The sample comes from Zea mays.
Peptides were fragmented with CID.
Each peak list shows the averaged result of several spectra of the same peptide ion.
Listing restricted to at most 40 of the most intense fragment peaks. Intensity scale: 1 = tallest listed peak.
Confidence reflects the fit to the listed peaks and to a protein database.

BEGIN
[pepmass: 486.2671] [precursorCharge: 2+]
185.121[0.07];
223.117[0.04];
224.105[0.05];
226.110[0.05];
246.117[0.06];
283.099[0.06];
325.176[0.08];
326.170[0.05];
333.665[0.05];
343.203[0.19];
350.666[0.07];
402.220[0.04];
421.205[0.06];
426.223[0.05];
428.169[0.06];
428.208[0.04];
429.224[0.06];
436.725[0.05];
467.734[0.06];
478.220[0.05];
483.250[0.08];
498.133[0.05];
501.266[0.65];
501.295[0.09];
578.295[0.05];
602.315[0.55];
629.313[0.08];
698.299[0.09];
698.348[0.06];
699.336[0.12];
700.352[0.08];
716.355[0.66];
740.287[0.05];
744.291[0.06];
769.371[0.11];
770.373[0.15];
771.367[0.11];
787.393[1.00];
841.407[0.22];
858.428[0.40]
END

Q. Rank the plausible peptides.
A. LAANTGTPAR
Reliability: 0.99

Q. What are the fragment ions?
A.
ion	m/z
y3	343.20
y9-NH3++	421.21
y5	501.27
y6	602.32
b7	629.31
y7-H2O	698.35
y7-NH3	699.34
y7	716.36
y8-NH3	770.37
y8-NH3 iso1	771.37
y8	787.39
y9-NH3	841.41
y9	858.43